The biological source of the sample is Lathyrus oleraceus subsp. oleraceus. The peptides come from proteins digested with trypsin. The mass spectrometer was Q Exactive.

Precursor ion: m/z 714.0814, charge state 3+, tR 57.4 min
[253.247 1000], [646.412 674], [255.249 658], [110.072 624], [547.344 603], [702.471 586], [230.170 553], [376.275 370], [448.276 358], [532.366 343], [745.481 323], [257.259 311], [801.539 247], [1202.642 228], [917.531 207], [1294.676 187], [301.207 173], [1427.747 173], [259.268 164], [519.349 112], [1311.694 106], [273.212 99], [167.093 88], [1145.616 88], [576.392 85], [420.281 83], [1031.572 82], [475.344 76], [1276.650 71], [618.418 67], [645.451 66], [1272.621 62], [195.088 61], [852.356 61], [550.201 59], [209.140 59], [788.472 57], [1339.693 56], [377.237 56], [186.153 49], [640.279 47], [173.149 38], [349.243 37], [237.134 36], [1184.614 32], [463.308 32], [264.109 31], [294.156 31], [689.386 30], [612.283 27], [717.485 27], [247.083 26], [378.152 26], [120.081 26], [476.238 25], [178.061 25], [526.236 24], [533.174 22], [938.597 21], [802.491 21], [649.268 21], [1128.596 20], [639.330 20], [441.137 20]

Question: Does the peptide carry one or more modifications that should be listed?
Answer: Yes, namely a TMT 6/10/11-plex tag on the N-terminus and a TMT 6/10/11-plex tag on K17.

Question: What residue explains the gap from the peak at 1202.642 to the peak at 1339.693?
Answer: Difference 137.051, in line with histidine (H) (residue mass 137.059).

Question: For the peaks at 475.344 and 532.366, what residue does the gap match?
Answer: The step is 57.022; glycine (G) has residue mass 57.021 and matches it.

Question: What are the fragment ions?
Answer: 376.28: y1 +K[TMT6plex], 475.34: y2 +V, 532.37: y3 +G, 645.45: y4 +L, 702.47: y5 +G, 801.54: y6 +V, 938.60: y7 +H, 301.21: b1 +[TMT6plex]-A, 448.28: b2 +F, 547.34: b3 +V, 646.41: b4 +V, 745.48: b5 +V, 917.53: b7 +GD, 1031.57: b8 +N, 1145.62: b9 +N, 1202.64: b10 +G, 1339.69: b11 +H, 1128.60: b9-17, 273.21: a1, 420.28: a2, 519.35: a3, 618.42: a4, 717.49: a5, 1311.69: a11, 167.09: internal-GH-28, 195.09: internal-GH, 209.14: internal-HV-28, 237.13: internal-HV, 294.16: internal-GHV, 110.07: imm(H), 120.08: imm(F), 230.17: cleaved tag

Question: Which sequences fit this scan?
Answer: [TMT6plex]-AFVVVGDNNGHVGLGVK[TMT6plex]
Confidence in the match: very high, 99%
Could also be: none close

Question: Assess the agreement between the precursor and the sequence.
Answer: The deviation from the calculated m/z of 714.0808 is +0.8 ppm.

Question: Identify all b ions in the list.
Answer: b1, b2, b3, b4, b5, b7, b8, b9, b10 and b11.

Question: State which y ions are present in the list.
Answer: y1, y2, y3, y4, y5, y6 and y7.

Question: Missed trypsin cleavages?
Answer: No missed cleavages.